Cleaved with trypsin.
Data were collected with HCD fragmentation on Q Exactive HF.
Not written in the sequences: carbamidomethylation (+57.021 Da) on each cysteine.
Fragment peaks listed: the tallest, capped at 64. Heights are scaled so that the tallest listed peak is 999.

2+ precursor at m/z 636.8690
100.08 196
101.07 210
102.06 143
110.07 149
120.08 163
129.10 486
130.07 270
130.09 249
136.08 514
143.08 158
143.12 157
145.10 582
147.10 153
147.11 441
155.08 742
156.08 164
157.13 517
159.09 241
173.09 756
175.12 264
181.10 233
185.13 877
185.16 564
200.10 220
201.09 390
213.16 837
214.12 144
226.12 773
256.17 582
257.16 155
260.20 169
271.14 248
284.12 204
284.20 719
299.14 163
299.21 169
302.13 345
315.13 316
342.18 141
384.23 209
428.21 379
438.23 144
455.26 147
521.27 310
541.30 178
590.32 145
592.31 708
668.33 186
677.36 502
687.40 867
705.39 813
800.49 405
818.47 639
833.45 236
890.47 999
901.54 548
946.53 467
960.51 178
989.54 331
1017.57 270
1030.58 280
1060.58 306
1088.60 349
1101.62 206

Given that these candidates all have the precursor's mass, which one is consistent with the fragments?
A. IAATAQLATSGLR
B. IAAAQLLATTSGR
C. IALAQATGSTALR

IAAAQLLATTSGR (B). Ion types: b and y; matched: 5 for A, 11 for B and 4 for C.

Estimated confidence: very strong
Peak labels: 101.07 is immonium Q; 157.13 is a2; 175.12 is y1; 185.13 is b2; 214.12 is internal AAA; 256.17 is b3; 271.14 is internal AAQ; 342.18 is internal AAAQ; 384.23 is internal AAQL; 438.23 is b5-NH3; 455.26 is b5; 521.27 is y5; 592.31 is y6; 705.39 is y7; 818.47 is y8; 946.53 is y9; 1017.57 is y10; 1088.60 is y11
Looks chimeric with: ATAETIGEQLIK [z=2] - 147.11 is y1; 173.09 is b2; 260.20 is y2; 687.40 is y6; 800.49 is y7; 901.54 is y8; 1030.58 is y9; 1101.62 is y10